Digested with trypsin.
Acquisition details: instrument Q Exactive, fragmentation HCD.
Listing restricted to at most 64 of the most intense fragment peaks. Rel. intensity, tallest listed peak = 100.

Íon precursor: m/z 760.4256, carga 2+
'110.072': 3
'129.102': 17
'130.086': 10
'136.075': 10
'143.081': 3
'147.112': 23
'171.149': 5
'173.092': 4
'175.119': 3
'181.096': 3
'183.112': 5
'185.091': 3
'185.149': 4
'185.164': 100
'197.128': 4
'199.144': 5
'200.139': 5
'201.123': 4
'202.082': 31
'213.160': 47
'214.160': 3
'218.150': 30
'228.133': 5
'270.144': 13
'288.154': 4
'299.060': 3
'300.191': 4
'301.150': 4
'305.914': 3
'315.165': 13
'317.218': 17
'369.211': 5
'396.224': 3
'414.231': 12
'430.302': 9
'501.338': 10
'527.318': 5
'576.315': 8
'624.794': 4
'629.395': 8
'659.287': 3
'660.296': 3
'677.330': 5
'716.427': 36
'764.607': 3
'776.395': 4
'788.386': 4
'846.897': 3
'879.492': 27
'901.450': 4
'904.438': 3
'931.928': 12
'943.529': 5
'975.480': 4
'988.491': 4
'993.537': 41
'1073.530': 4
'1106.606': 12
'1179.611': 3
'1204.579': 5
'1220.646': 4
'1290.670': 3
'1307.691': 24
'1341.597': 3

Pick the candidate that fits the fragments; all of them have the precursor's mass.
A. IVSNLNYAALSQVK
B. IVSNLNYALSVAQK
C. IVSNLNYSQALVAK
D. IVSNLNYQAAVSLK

(C)
Series b and y, matched ions: 11 for A, 11 for B, 16 for C and 11 for D.

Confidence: confident, 99%
Interpreted peaks:
ion	m/z
y1-H2O	129.10
y1-NH3	130.09
imm. Y	136.08
y1	147.11
a2	185.16
y2-H2O	200.14
y2-NH3	201.12
internal-SN	202.08
b2	213.16
y2	218.15
internal-NL	228.13
b3	300.19
internal-VSN	301.15
internal-SNL	315.17
y3	317.22
b4-H2O	396.22
b4	414.23
y4	430.30
y5	501.34
b5	527.32
y6	629.40
y7	716.43
y8	879.49
y9	993.54
b10-NH3	1073.53
y10	1106.61
y11	1220.65
y12-NH3	1290.67
y12	1307.69